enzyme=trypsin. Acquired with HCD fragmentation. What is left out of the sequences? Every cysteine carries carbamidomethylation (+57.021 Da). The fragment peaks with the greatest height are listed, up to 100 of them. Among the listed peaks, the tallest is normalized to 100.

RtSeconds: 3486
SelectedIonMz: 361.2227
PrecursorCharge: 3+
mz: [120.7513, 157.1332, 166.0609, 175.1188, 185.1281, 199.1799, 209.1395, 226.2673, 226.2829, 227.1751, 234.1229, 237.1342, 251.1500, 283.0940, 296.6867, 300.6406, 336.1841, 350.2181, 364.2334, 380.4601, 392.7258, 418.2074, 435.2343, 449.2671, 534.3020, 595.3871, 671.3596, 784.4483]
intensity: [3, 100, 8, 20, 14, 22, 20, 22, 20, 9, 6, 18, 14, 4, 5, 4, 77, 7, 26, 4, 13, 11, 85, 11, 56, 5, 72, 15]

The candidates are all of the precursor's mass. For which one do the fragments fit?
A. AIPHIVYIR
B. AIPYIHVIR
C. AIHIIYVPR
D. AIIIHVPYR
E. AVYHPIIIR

Result: D, AIIIHVPYR. Per candidate, the matched b and y ions number 3 for A, 3 for B, 4 for C, 9 for D and 1 for E.

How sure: confident
Annotation: 175.1188 -> y1 +R, 435.2343 -> y3 +PY, 534.3020 -> y4 +V, 671.3596 -> y5 +H, 336.1841 -> y5(2+), 784.4483 -> y6 +I, 392.7258 -> y6(2+), 449.2671 -> y7(2+) +I, 185.1281 -> b2 +AI, 418.2074 -> y3-17, 157.1332 -> a2, 199.1799 -> int. II-28, 209.1395 -> int. HV-28, 227.1751 -> int. II, 237.1342 -> int. HV, 251.1500 -> int. IH, 350.2181 -> int. IHV, 364.2334 -> int. IIH